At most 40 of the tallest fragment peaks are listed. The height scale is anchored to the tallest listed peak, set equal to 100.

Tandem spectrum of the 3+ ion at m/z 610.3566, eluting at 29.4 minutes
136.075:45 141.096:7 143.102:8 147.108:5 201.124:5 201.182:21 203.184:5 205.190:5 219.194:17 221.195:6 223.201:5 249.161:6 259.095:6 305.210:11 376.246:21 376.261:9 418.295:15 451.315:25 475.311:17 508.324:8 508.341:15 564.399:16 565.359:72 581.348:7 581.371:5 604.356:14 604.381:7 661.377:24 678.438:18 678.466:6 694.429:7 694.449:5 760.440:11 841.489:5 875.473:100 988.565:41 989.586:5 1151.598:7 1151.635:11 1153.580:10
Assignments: 451.315 y1+, 508.341 y2+, 565.359 y3+, 678.438 y4+, 841.489 y5+, 376.246 b1+, 475.311 b2+, 604.356 b3+, 661.377 b4+, 760.440 b5+, 875.473 b6+, 988.565 b7+, 1151.635 b8+, 136.075 imm(Y), 305.210 cleaved tag
ID: (itraq8)-AVEGVDIYLGGK(itraq8)
Posterior probability: 99%
Other candidates: none close
Mods: an iTRAQ 8-plex tag on the N-terminus and an iTRAQ 8-plex tag on K12 | Calculated mass: 1828.0556 Da | Precursor error: -4.2 ppm | Matched intensity: 68% | Backbone bonds with an ion: 11 of 11

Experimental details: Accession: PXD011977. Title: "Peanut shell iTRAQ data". The analysed material came from Arachis hypogaea. Recorded for this sample: run type: fraction series; material: shell; extract: high-pH reversed-phase peptide fraction; itraq channels: mixed treatment conditions. Enzyme: trypsin. The instrument was TripleTOF 5600.